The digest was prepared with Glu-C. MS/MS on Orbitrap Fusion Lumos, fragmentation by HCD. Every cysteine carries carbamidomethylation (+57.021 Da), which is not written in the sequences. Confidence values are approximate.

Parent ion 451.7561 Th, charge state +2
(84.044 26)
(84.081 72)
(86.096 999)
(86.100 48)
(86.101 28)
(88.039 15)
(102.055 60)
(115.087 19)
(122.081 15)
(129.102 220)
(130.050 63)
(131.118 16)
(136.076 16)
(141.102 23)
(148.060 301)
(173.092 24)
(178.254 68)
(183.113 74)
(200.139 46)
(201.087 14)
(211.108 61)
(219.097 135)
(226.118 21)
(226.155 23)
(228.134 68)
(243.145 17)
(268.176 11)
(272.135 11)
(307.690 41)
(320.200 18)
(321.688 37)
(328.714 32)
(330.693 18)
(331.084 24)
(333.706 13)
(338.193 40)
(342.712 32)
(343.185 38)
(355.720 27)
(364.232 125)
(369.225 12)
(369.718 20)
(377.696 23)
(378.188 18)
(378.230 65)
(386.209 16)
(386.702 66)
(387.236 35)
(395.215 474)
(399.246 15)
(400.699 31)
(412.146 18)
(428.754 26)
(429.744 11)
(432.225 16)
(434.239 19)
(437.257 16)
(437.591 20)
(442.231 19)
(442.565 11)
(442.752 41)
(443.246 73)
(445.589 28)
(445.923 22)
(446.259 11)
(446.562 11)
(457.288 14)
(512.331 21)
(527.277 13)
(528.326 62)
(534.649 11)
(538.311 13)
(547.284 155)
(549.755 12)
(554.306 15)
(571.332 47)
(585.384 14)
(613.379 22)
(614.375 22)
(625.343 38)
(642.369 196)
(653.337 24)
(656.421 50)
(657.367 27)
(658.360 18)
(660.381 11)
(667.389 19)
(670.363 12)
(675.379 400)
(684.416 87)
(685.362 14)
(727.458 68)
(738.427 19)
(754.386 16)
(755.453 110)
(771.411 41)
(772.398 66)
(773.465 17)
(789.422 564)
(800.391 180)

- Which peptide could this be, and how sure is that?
  1. INKRTAAE: almost certain

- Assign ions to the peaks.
  84.04 is immonium E-H2O; 84.08 is immonium K-NH3; 86.10 is immonium L/I; 102.06 is immonium E; 130.05 is y1-H2O; 148.06 is y1; 173.09 is int TA; 200.14 is a2; 201.09 is y2-H2O; 211.11 is b2-NH3; 219.10 is y2; 228.13 is b2; 243.15 is int NK; 333.71 is b6-H2O 2+; 338.19 is y6 2+; 342.71 is b6 2+; 369.23 is b7-H2O 2+; 369.72 is b7-NH3 2+; 378.23 is b7 2+; 386.21 is y7-H2O 2+; 386.70 is y7-NH3 2+; 395.22 is y7 2+; 399.25 is int NKR; 442.75 is prec-H2O 2+; 443.25 is prec-NH3 2+; 457.29 is int KRTA; 512.33 is b4; 547.28 is y5; 585.38 is a5; 613.38 is b5; 656.42 is a6; 657.37 is y6-H2O; 667.39 is b6-NH3; 675.38 is y6; 684.42 is b6; 727.46 is a7; 738.43 is b7-NH3; 755.45 is b7; 771.41 is y7-H2O; 772.40 is y7-NH3; 789.42 is y7

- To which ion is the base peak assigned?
  m/z 86.096 represents immonium L/I, namely the immonium ion of leucine or isoleucine.